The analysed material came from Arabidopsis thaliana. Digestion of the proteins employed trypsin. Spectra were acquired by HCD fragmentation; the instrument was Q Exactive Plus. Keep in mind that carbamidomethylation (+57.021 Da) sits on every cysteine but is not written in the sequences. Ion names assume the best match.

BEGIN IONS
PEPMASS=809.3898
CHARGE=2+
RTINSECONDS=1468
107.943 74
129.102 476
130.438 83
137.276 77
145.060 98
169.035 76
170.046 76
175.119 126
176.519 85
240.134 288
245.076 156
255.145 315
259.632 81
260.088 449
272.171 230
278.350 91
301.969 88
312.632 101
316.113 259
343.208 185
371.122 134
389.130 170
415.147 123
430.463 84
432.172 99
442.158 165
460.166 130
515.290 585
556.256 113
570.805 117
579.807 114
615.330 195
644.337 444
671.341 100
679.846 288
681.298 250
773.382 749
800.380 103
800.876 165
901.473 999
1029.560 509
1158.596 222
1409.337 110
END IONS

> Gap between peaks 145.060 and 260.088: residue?
The residue matching the gap of 115.028 is aspartate (D), residue mass 115.027.

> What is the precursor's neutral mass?
Taking the proton mass 1.00728 off the m/z and then multiplying by 2 gives 1616.765 Da.

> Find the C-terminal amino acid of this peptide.
R, arginine.

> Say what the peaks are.
- 145.060: b2
- 175.119: y1
- 240.134: internal-AAP
- 245.076: internal-DE
- 255.145: y2-NH3
- 260.088: b3
- 272.171: y2
- 316.113: internal-DEA
- 343.208: y3
- 371.122: b4-H2O
- 389.130: b4
- 432.172: a5
- 442.158: b5-H2O
- 460.166: b5
- 515.290: y5
- 570.805: y10-H2O 2+
- 579.807: y10 2+
- 615.330: y11 2+
- 644.337: y6
- 671.341: y12-NH3 2+
- 679.846: y12 2+
- 773.382: y7
- 800.380: parent-H2O 2+
- 800.876: parent-NH3 2+
- 901.473: y8
- 1029.560: y9
- 1158.596: y10

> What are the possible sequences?
SGDEAEKKEETAAPR (99%)